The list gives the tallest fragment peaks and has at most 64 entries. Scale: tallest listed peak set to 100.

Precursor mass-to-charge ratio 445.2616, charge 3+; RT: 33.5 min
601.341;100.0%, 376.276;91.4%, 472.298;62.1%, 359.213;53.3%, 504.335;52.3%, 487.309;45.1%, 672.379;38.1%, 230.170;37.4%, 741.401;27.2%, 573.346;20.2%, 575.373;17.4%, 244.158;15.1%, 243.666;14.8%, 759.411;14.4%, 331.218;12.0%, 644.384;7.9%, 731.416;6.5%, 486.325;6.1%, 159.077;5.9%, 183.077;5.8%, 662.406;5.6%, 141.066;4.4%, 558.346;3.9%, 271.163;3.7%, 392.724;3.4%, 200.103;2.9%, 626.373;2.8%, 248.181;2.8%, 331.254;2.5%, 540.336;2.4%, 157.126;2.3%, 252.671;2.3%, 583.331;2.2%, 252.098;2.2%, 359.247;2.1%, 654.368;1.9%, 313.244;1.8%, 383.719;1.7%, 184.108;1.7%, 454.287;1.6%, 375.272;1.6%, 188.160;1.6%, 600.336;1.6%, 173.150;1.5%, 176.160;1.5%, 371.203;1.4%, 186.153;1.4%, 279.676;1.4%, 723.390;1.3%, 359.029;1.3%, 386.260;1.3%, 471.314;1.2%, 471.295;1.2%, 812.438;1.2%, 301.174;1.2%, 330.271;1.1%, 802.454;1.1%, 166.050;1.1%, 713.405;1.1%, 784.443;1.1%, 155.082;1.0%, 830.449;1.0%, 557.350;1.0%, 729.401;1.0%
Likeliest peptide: (tmt)-ELEASAQK(tmt)
Confidence: 99%
Lower-ranked matches: nothing close
Formula: C52[13C]8H102N12[15N]2O19; Mass error: -1.9 ppm; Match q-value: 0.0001; Protein: Stretchin-Mlck, isoform U (Strn-Mlck, A0A0B4KG35); Order not shown by the fragments: none
Peaks accounted for: int(AS-H2O) 141.066, int(AS) 159.077, int(AQ) 200.103, tag ion 230.170, y2-NH3++ 244.158, y2++ 252.671, y3-NH3++ 279.676, a1 331.218, b1 359.213, y1-NH3 359.247, y1 376.276, b2-H2O 454.287, b2 472.298, y2-H2O 486.325, y2-NH3 487.309, y2 504.335, y3-NH3 558.346, a3 573.346, y3 575.373, b3-H2O 583.331, b3 601.341, a4 644.384, b4-H2O 654.368, y4 662.406, b4 672.379, a5 731.416, b5-H2O 741.401, b5 759.411, a6 802.454, b6-H2O 812.438, b6 830.449

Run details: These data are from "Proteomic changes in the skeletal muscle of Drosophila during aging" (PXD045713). Species: Drosophila melanogaster. Sample conditions: run type: fraction series; strain: w1118; material: thorax (skeletal muscle), male; mixed conditions: age 1 week and 8 weeks; fraction: 6. Digested with trypsin. The spectra come from Orbitrap Fusion, and fragmentation was by HCD.